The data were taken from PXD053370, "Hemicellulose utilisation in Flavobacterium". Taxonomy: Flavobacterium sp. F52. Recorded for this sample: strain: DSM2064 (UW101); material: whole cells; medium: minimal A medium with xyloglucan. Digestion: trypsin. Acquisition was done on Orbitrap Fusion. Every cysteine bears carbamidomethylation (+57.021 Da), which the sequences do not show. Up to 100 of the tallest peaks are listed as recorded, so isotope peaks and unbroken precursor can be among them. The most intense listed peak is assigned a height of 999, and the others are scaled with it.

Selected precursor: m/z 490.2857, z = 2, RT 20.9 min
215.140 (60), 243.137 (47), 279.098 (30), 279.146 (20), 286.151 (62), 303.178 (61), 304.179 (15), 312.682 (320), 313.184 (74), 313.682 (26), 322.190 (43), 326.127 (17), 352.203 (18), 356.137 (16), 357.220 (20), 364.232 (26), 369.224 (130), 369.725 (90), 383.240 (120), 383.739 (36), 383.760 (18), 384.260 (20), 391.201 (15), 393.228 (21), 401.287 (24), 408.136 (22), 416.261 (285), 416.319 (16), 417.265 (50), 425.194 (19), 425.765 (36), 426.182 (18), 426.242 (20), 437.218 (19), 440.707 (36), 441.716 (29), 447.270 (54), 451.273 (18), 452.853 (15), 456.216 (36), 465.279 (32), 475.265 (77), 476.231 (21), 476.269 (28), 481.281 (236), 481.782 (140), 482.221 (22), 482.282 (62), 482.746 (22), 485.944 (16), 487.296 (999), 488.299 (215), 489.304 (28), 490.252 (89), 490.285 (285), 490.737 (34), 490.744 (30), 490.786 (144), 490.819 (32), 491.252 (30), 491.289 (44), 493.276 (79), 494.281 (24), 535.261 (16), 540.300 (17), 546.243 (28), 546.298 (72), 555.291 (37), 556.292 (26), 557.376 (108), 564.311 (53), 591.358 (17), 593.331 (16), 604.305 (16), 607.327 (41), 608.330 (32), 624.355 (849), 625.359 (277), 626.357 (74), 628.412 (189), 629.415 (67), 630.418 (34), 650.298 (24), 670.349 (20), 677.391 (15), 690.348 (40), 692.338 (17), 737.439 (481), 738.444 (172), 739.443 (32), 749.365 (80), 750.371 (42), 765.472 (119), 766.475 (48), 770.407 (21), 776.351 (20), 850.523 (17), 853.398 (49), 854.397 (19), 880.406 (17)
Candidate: EILHALAGR - firm, 99%
PTMs: none
Chemical formula: C43H74N14O12
Theoretical neutral mass: 978.5611 Da
Backbone bonds with an ion: 6 of 8
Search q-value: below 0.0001
Neutral mass: 978.557 Da
Order not shown by the fragments: A7-R9
Ions assigned: 487.296 [y5] | 624.355 [y6] | 737.439 [y7] | 312.682 [y6^2+] | 416.261 [y4] | 490.285 [p^2+] | 625.359 [y6 isotope] | 481.281 [p-18^2+] | 488.299 [y5 isotope] | 738.444 [y7 isotope] | 490.786 [p^2+ isotope] | 481.782 [p-18^2+ isotope] | 369.224 [y7^2+] | 369.725 [y7^2+ isotope] | 493.276 [b4] | 475.265 [b4-18] | 313.184 [internal-ALAG] | 626.357 [y6 2nd isotope] | 546.298 [b5-18] | 286.151 [y3-17] | 482.282 [p-18^2+ 2nd isotope] | 303.178 [y3] | 215.140 [a2] | 564.311 [b5] | 417.265 [y4 isotope] | 243.137 [b2] | 491.289 [p^2+ 2nd isotope] | 607.327 [y6-17] | 425.765 [y8^2+] | 608.330 [y6-17 isotope] | 739.443 [y7 2nd isotope] | 465.279 [a4] | 489.304 [y5 2nd isotope] | 476.269 [b4-18 isotope] | 364.232 [internal-ILH] | 494.281 [b4 isotope] | 850.523 [y8] | 304.179 [y3 isotope] | 677.391 [b6]